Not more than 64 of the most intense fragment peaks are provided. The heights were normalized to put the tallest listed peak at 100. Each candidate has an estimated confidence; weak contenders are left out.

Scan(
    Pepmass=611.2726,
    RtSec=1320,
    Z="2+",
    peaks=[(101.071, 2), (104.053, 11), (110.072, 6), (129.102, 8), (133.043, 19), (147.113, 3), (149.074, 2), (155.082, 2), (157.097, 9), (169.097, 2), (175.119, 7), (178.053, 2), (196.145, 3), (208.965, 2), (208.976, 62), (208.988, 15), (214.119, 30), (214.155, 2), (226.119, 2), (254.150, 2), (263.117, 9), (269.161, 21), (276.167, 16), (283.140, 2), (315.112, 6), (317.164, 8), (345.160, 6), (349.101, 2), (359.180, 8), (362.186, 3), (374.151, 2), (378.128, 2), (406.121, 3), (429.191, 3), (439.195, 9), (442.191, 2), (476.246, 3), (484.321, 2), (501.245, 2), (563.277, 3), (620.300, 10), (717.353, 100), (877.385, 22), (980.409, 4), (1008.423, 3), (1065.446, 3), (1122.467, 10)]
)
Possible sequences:
  VGGMC[Carbamidomethyl]PGSAETR (prob. 99%)
Modified residues: carbamidomethylation on C5 | Elemental formula: C47H80N16O18S2 | Calculated mass: 1220.5278 Da | Intensity explained: 66% | Order taken from the database: A9-E10
Fragment ions:
m/z 104.053: imm M
m/z 129.102: a2
m/z 133.043: imm C(cam)
m/z 155.082: PG internal
m/z 157.097: b2
m/z 175.119: y1
m/z 214.119: b3
m/z 276.167: y2
m/z 315.112: C[Carbamidomethyl]PG internal
m/z 317.164: a4
m/z 345.160: b4
m/z 349.101: GMC[Carbamidomethyl] internal
m/z 359.180: y7++
m/z 406.121: GGMC[Carbamidomethyl] internal
m/z 439.195: y8++
m/z 442.191: PGSAE internal
m/z 476.246: y4
m/z 563.277: y5
m/z 620.300: y6
m/z 717.353: y7
m/z 877.385: y8
m/z 1008.423: y9
m/z 1065.446: y10
m/z 1122.467: y11

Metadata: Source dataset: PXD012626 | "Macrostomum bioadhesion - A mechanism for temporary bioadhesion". Taxon: Macrostomum lignano. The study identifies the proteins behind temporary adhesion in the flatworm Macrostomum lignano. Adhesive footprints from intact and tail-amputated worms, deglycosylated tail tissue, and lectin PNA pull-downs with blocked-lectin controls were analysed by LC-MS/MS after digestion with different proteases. Conditions of this sample: strain: DV1; material: tail tissue; extract: deglycosylated. Enzymatic digestion was performed using trypsin. For these measurements the instrument was Q Exactive and fragmentation was done by HCD.